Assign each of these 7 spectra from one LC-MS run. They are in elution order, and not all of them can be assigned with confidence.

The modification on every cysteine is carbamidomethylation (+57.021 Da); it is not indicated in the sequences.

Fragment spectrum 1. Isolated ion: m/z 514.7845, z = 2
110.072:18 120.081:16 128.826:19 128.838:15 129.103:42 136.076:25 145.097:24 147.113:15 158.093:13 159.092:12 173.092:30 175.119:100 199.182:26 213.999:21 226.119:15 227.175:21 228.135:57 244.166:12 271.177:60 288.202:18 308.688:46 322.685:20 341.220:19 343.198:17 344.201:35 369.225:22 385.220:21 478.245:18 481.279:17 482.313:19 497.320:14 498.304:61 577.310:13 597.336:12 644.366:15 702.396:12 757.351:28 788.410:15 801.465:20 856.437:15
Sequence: no confident match

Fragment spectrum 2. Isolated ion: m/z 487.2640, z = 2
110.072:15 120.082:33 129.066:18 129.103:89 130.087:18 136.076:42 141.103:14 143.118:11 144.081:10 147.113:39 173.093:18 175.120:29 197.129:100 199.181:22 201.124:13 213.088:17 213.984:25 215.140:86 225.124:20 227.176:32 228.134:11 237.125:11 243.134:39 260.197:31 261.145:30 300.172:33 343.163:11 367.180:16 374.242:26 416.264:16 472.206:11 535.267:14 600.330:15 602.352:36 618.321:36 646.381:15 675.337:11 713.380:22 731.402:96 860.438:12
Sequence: EIEDLNIK
Confidence in the match: high, 85%
Monoisotopic mass: 972.5128 Da
Backbone bonds with an ion: 5 of 7
Ions assigned: y1 +K (147.113) | y2 +I (260.197) | y3 +N (374.242) | y5 +DL (602.352) | y6 +E (731.402) | b2 +EI (243.134) | y1-H2O (129.103) | y1-NH3 (130.087) | y6-H2O (713.380) | b2-H2O (225.124) | a2 (215.140) | internal DLN (343.163) | internal EDLN (472.206)

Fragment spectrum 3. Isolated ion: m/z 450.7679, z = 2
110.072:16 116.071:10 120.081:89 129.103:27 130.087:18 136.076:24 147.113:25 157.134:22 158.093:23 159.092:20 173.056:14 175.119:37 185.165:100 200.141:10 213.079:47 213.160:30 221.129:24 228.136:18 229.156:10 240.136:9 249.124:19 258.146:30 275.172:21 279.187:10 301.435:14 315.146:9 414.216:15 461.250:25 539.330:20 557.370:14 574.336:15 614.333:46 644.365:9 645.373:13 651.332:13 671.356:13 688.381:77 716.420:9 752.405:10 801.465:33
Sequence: VLNLWQK
Confidence in the match: very high, 98%
Monoisotopic mass: 899.5229 Da
Backbone bonds with an ion: 6 of 6
Ions assigned: y1 +K (147.113) | y2 +Q (275.172) | y3 +W (461.250) | y4 +L (574.336) | y5 +N (688.381) | y6 +L (801.465) | b2 +VL (213.160) | y1-H2O (129.103) | y1-NH3 (130.087) | y2-NH3 (258.146) | y5-NH3 (671.356) | a2 (185.165) | internal LN-CO (200.141) | internal LN (228.136) | internal WQ (315.146) | internal NLW (414.216) | immonium W (159.092)

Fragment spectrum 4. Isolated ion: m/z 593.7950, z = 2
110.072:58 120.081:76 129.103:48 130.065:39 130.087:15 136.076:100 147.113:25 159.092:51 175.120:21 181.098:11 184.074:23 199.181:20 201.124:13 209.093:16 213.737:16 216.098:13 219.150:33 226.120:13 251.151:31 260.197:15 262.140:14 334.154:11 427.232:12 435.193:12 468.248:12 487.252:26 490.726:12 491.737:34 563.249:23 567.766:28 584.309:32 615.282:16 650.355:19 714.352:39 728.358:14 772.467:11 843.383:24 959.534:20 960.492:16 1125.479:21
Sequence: EPFVVM[+15.9949]FSSK
Confidence in the match: high, 95%
Monoisotopic mass: 1185.5740 Da
Backbone bonds with an ion: 5 of 9
Ions assigned: y1 +K (147.113) | y4 +FSS (468.248) | y5 +M[+15.9949] (615.282) | y6 +V (714.352) | y8 +FV (960.492) | y1-H2O (129.103) | y1-NH3 (130.087) | y6-CH4SO (650.355) | b2-H2O (209.093) | immonium F (120.081)

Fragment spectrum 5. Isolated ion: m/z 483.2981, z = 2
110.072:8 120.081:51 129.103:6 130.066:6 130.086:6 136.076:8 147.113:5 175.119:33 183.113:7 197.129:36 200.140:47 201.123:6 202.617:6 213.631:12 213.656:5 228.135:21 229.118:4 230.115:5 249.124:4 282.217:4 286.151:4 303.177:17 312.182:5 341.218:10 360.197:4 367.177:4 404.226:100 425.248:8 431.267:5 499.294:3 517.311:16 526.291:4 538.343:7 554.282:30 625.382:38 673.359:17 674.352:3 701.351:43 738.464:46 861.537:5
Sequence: NLLSLIHR
Confidence in the match: moderate, 75%
Ions assigned: y1 +R (175.119) | y2 +H (312.182) | y4 +LI (538.343) | y5 +S (625.382) | y6 +L (738.464) | b2 +NL (228.135) | b3 +L (341.218) | a2 (200.140) | immonium H (110.072)

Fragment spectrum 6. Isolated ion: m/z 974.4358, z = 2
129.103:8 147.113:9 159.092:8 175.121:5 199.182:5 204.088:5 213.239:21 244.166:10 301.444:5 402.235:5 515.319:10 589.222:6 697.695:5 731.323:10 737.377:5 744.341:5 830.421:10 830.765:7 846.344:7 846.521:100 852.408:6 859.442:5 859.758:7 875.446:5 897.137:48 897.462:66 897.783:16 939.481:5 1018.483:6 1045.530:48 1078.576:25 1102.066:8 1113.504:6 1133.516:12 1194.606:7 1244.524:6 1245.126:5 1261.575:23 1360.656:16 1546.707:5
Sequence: unassigned

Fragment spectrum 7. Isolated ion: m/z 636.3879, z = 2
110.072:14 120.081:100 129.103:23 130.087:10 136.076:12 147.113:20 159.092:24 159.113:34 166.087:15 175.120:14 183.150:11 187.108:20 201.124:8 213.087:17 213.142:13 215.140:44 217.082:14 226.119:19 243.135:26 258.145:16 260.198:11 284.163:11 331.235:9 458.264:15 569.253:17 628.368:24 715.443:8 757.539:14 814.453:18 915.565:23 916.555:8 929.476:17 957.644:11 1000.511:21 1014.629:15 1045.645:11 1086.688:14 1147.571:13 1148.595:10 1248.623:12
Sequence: SAVVSLQSLLVR
Confidence in the match: moderate, 80%
Ions assigned: y1 +R (175.120) | y6 (715.443) | y8 +SL (915.565) | y9 +V (1014.629) | b3 +SAV (258.145)

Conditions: Species: Danio rerio. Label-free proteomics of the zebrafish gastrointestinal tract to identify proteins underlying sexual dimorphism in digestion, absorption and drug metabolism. Recorded for this sample: material: gastrointestinal tract. Peptides were produced with trypsin as the protease. Fragment spectra were generated by HCD and measured on Q Exactive HF.